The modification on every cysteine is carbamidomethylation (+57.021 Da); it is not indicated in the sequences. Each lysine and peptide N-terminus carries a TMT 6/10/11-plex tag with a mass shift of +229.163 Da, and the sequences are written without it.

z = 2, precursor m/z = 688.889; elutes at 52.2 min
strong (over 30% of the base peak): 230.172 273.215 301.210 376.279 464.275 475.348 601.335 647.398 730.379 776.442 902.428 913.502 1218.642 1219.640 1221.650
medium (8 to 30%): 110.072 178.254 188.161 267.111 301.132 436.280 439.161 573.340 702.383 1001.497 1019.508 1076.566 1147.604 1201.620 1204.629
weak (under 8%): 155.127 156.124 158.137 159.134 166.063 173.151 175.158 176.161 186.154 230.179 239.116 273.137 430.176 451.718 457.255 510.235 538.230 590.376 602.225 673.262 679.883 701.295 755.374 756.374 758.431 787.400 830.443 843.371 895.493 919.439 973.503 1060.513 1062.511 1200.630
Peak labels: y1 at 376.28, y2 at 475.35, y3 at 590.38, y4 at 647.40, y5 at 776.44, y6 at 913.50, y6(2+) at 457.26, y7 at 1076.57, b1 at 301.21, b2 at 464.28, b3 at 601.34, b4 at 730.38, b5 at 787.40, b6 at 902.43, b6(2+) at 451.72, b7 at 1001.50, y5-18 at 758.43, y6-18 at 895.49, a1 at 273.22, a2 at 436.28, a3 at 573.34, a4 at 702.38, a7 at 973.50, prec-18(2+) at 679.88, int HE-28 at 239.12, int HE at 267.11, int YH-28 at 273.14, int YH at 301.13, int YHE at 430.18, int HEGD at 439.16, immonium H at 110.07, intact tag at 230.17
First choice: AYHEGDVK
Match confidence: 99%
Modified residues: only the fixed ones | Intensity explained: 74% | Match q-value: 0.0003 | Protein's organism: Desulfitobacterium hafniense | Observed mass: 1375.763 Da | Residues whose order the peaks leave open: none

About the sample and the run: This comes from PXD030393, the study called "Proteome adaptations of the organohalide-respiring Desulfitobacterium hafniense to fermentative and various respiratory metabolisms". The sample was obtained from Desulfitobacterium hafniense DCB-2. Experimental condition: strain: DCB-2; material: cells; extract: OFF-Gel peptide fraction; fraction: 05. Digest: trypsin. The instrument was Orbitrap Fusion Lumos, and the fragmentation method was HCD.